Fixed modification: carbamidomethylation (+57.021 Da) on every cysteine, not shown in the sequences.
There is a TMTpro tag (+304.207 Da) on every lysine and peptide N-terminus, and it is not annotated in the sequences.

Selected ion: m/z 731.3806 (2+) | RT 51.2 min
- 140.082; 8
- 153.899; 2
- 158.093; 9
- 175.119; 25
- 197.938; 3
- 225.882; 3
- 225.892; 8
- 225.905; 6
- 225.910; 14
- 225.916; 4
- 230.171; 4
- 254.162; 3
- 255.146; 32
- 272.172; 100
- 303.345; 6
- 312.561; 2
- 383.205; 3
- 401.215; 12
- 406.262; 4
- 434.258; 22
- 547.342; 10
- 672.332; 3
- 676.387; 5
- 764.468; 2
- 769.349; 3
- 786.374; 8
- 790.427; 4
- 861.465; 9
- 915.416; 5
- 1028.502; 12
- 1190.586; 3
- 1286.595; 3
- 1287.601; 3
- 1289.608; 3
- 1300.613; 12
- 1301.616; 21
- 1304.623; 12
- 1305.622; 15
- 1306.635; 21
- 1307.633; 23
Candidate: EIENAAEEPR (99%)
Monoisotopic mass: 1460.7432 Da
Bond coverage: 8 of 9
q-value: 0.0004
Protein: Ubiquitin carboxyl-terminal hydrolase 47 (Usp47, F1MAA1)
Location: 13-22
Measured neutral mass: 1460.747 Da
Order not shown by the fragments: A6-E7
Identified fragments: 272.17 -> y2; 255.15 -> y2-NH3; 175.12 -> y1; 434.26 -> b1; 1028.50 -> y9; 401.22 -> y3; 547.34 -> b2; 158.09 -> y1-NH3; 861.47 -> b5; 786.37 -> y7; 915.42 -> y8; 676.39 -> b3; 406.26 -> a1; 790.43 -> b4; 1190.59 -> b8; 769.35 -> y7-NH3; 383.21 -> y3-H2O; 254.16 -> y2-H2O; 672.33 -> y6

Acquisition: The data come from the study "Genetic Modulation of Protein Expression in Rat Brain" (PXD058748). Sample: Rattus norvegicus. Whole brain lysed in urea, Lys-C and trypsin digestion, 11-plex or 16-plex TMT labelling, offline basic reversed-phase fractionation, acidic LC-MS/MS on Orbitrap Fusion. Conditions of this sample: material: whole brain. The protease used was trypsin. For these measurements the instrument was Orbitrap Fusion and fragmentation was done by HCD.